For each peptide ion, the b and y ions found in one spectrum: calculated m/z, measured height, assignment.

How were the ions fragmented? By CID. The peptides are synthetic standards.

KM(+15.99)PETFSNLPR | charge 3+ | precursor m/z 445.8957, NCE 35
m/z 136.5895 (1) = y2++
m/z 175.1190 (7) = y1
m/z 187.0988 (2) = b3++
m/z 193.1315 (2) = y3++
m/z 250.1530 (11) = y4++
m/z 251.6201 (2) = b4++
m/z 272.1717 (75) = y2
m/z 276.1376 (10) = b2
m/z 293.6690 (65) = y5++
m/z 302.1440 (8) = b5++
m/z 367.2032 (90) = y6++
m/z 373.1904 (3) = b3
m/z 375.6782 (49) = b6++
m/z 385.2558 (48) = y3
m/z 417.7271 (21) = y7++
m/z 419.1942 (100) = b7++
m/z 476.2157 (24) = b8++
m/z 482.2484 (6) = y8++
m/z 499.2987 (76) = y4
m/z 502.2330 (16) = b4
m/z 530.7747 (9) = y9++
m/z 532.7577 (47) = b9++
m/z 581.2841 (3) = b10++
m/z 586.3307 (98) = y5
m/z 603.2807 (49) = b5
m/z 604.2924 (16) = y10++
m/z 733.3992 (13) = y6
m/z 750.3491 (35) = b6
m/z 834.4468 (1) = y7
m/z 837.3811 (5) = b7
m/z 951.4241 (3) = b8
m/z 1064.5081 (1) = b9

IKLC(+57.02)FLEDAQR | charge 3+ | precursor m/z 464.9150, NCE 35
m/z 152.0924 (1) = y2++
m/z 175.1190 (7) = y1
m/z 187.6110 (2) = y3++
m/z 242.1863 (14) = b2
m/z 245.1244 (9) = y4++
m/z 258.1541 (1) = b4++
m/z 303.1775 (18) = y2
m/z 309.6457 (10) = y5++
m/z 331.6884 (9) = b5++
m/z 355.2704 (3) = b3
m/z 366.1878 (21) = y6++
m/z 374.2146 (83) = y3
m/z 388.2304 (68) = b6++
m/z 439.7220 (17) = y7++
m/z 452.7517 (50) = b7++
m/z 489.2416 (99) = y4
m/z 510.2652 (31) = b8++
m/z 515.3010 (11) = b4
m/z 519.7373 (9) = y8++
m/z 545.7837 (8) = b9++
m/z 576.2793 (50) = y9++
m/z 609.8130 (6) = b10++
m/z 618.2842 (100) = y5
m/z 640.3268 (19) = y10++
m/z 662.3694 (28) = b5
m/z 731.3682 (6) = y6
m/z 775.4535 (20) = b6
m/z 878.4366 (3) = y7
m/z 904.4961 (6) = b7
m/z 1019.5230 (1) = b8
m/z 1090.5602 (1) = b9

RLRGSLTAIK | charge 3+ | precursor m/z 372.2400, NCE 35
m/z 130.6021 (9) = y2++
m/z 147.1128 (14) = y1
m/z 166.1206 (1) = y3++
m/z 213.6504 (2) = b3++
m/z 216.6445 (1) = y4++
m/z 242.1611 (1) = b4++
m/z 260.1969 (2) = y2
m/z 270.1924 (1) = b2
m/z 273.1865 (1) = y5++
m/z 285.6772 (1) = b5++
m/z 316.7025 (1) = y6++
m/z 331.2340 (1) = y3
m/z 342.2192 (1) = b6++
m/z 392.7430 (10) = b7++
m/z 423.2638 (1) = y8++
m/z 426.2935 (1) = b3
m/z 428.2616 (100) = b8++
m/z 432.2816 (2) = y4
m/z 479.8058 (1) = y9++
m/z 483.3150 (1) = b4
m/z 484.8036 (49) = b9++
m/z 545.3657 (1) = y5
m/z 570.3470 (1) = b5
m/z 632.3978 (1) = y6
m/z 683.4311 (1) = b6
m/z 689.4192 (1) = y7
m/z 784.4788 (1) = b7
m/z 845.5203 (1) = y8
m/z 855.5159 (3) = b8

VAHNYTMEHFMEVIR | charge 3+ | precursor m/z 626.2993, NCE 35
m/z 171.1128 (1) = b2
m/z 175.1190 (1) = y1
m/z 194.1394 (1) = y3++
m/z 258.6606 (1) = y4++
m/z 288.2030 (2) = y2
m/z 293.1426 (1) = b5++
m/z 308.1717 (9) = b3
m/z 387.2714 (8) = y3
m/z 409.1867 (1) = b7++
m/z 422.2146 (4) = b4
m/z 466.2446 (21) = y7++
m/z 473.7080 (1) = b8++
m/z 516.3140 (16) = y4
m/z 530.7659 (13) = y8++
m/z 542.2375 (39) = b9++
m/z 585.2780 (8) = b5
m/z 615.7717 (19) = b10++
m/z 647.3545 (64) = y5
m/z 681.2919 (5) = b11++
m/z 686.3256 (2) = b6
m/z 728.3416 (36) = y11++
m/z 745.8132 (18) = b12++
m/z 785.3630 (100) = y12++
m/z 794.4229 (53) = y6
m/z 795.3474 (29) = b13++
m/z 817.3661 (3) = b7
m/z 851.8895 (2) = b14++
m/z 853.8925 (51) = y13++
m/z 889.4111 (5) = y14++
m/z 931.4818 (11) = y7
m/z 946.4088 (18) = b8
m/z 1060.5244 (5) = y8
m/z 1083.4677 (2) = b9
m/z 1191.5649 (2) = y9
m/z 1230.5360 (1) = b10
m/z 1292.6125 (2) = y10
m/z 1361.5765 (1) = b11
m/z 1455.6759 (1) = y11
m/z 1569.7189 (1) = y12

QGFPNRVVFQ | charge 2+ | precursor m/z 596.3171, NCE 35
m/z 186.0873 (4) = b2
m/z 294.1448 (100) = y2
m/z 333.1557 (50) = b3
m/z 350.6799 (1) = b6++
m/z 393.2133 (8) = y3
m/z 400.2141 (1) = b7++
m/z 430.2085 (26) = b4
m/z 430.2429 (26) = y7++
m/z 449.7483 (11) = b8++
m/z 492.2816 (5) = y4
m/z 503.7771 (16) = y8++
m/z 523.2825 (27) = b9++
m/z 532.2878 (3) = y9++
m/z 544.2514 (2) = b5
m/z 648.3828 (3) = y5
m/z 700.3525 (4) = b6
m/z 762.4257 (3) = y6
m/z 799.4210 (15) = b7
m/z 859.4785 (92) = y7
m/z 898.4894 (97) = b8
m/z 1006.5469 (5) = y8
m/z 1045.5577 (40) = b9
m/z 1063.5684 (1) = y9

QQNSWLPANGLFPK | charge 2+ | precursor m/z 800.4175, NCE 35
m/z 244.1656 (3) = y2
m/z 257.1244 (1) = b2
m/z 371.1674 (1) = b3
m/z 373.7134 (1) = y7++
m/z 391.2340 (5) = y3
m/z 422.2398 (1) = y8++
m/z 458.1994 (2) = b4
m/z 504.3181 (1) = y4
m/z 561.3395 (4) = y5
m/z 571.8215 (1) = y10++
m/z 615.3375 (1) = y11++
m/z 644.2787 (6) = b5
m/z 672.3589 (1) = y12++
m/z 675.3824 (3) = y6
m/z 736.3882 (2) = y13++
m/z 746.4196 (14) = y7
m/z 757.3628 (13) = b6
m/z 843.4723 (100) = y8
m/z 854.4155 (1) = b7
m/z 925.4526 (1) = b8
m/z 956.5564 (40) = y9
m/z 1039.4956 (1) = b9
m/z 1096.5171 (1) = b10
m/z 1142.6357 (8) = y10
m/z 1209.6011 (3) = b11
m/z 1229.6677 (4) = y11
m/z 1343.7107 (4) = y12
m/z 1356.6696 (6) = b12
m/z 1453.7223 (2) = b13
m/z 1471.7692 (1) = y13

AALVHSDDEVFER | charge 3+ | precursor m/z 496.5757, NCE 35
m/z 143.0815 (2) = b2
m/z 152.5844 (1) = y2++
m/z 175.1190 (3) = y1
m/z 226.1186 (7) = y3++
m/z 256.1656 (4) = b3
m/z 275.6528 (13) = y4++
m/z 290.1661 (1) = b6++
m/z 304.1616 (11) = y2
m/z 340.1741 (1) = y5++
m/z 347.6796 (2) = b7++
m/z 355.2340 (1) = b4
m/z 397.6876 (2) = y6++
m/z 405.1931 (7) = b8++
m/z 451.2299 (98) = y3
m/z 455.2010 (1) = y7++
m/z 469.7143 (27) = b9++
m/z 519.2485 (33) = b10++
m/z 550.2984 (26) = y4
m/z 567.2465 (6) = y9++
m/z 579.3250 (1) = b6
m/z 592.7828 (4) = b11++
m/z 616.7808 (22) = y10++
m/z 657.3041 (2) = b12++
m/z 673.3228 (100) = y11++
m/z 679.3409 (4) = y5
m/z 694.3519 (3) = b7
m/z 708.8413 (18) = y12++
m/z 794.3679 (1) = y6
m/z 809.3788 (4) = b8
m/z 909.3948 (1) = y7
m/z 938.4214 (30) = b9
m/z 996.4269 (1) = y8
m/z 1037.4899 (5) = b10
m/z 1133.4858 (1) = y9
m/z 1184.5582 (1) = b11